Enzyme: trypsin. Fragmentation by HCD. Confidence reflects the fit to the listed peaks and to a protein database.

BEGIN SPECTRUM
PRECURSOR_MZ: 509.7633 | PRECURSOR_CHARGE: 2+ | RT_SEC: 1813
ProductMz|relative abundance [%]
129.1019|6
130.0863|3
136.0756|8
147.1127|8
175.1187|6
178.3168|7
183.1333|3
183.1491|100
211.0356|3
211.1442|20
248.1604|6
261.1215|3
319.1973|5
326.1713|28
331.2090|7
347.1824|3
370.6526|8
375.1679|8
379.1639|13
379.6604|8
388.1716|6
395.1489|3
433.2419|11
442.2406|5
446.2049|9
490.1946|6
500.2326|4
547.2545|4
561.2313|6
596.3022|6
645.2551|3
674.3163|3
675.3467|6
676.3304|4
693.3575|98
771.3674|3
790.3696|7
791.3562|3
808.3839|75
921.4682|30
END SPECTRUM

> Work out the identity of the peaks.
147.1127 = y1 +K, 248.1604 = y2 +T, 319.1973 = y3 +A, 433.2419 = y4 +N, 596.3022 = y5 +Y, 693.3575 = y6 +P, 347.1824 = y6++, 808.3839 = y7 +D, 921.4682 = y8 +I, 211.1442 = b2 +PI, 326.1713 = b3 +D, 771.3674 = b7, 129.1019 = y1-H2O, 130.0863 = y1-NH3, 675.3467 = y6-H2O, 676.3304 = y6-NH3, 790.3696 = y7-H2O, 791.3562 = y7-NH3, 183.1491 = a2, 261.1215 = int PY, 375.1679 = int PYN, 446.2049 = int PYNA, 490.1946 = int DPYN, 547.2545 = int PYNAT, 136.0756 = imm Y

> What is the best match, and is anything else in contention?
* PIDPYNATK [0.99]

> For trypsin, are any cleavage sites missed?
There are none.